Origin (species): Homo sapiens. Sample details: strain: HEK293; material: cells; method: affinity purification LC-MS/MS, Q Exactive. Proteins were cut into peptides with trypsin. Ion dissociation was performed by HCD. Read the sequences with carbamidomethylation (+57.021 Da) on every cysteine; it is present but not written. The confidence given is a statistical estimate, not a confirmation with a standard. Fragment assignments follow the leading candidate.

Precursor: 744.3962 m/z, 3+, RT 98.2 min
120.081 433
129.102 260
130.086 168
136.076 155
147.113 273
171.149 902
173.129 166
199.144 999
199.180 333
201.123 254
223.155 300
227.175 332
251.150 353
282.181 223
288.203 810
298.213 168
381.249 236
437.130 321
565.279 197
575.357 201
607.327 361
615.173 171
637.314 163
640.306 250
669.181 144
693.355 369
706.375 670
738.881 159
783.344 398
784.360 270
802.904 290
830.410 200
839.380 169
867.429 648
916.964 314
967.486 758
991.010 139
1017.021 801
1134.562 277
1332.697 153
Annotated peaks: y1 = 147.113 | y13^2 = 738.881 | y14^2 = 802.904 | y15^2 = 867.429 | y16^2 = 916.964 | y17^2 = 967.486 | y18^2 = 1017.021 | b2 = 199.144 | b3 = 298.213 | y1-H2O = 129.102 | y1-NH3 = 130.086 | b4-H2O = 381.249 | a2 = 171.149 | internal VT-CO = 173.129 | internal VT = 201.123
Ranked matches:
  VVVTVEQTEEELERAASTIK [0.90]
PTMs: none; Chemical formula: C95H163N25O36; Mass error: -1.1 ppm; Neutral mass: 2230.167 Da